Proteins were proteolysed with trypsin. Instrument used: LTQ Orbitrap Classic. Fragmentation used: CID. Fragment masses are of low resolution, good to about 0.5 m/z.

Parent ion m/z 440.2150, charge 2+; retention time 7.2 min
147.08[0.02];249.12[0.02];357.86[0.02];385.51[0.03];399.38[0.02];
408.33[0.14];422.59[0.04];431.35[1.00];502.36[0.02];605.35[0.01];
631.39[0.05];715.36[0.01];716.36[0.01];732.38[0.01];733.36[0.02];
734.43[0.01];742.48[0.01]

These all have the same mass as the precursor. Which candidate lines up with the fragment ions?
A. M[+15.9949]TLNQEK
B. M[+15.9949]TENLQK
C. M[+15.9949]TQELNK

M[+15.9949]TENLQK, listed as B. Matches among the b and y ions: 5 for A, 7 for B and 5 for C.

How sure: 0.99
Peak assignments:
* 249.12 = b2
* 431.35 = precursor-H2O++
* 631.39 = y5
* 733.36 = b6
* 734.43 = b6 isotope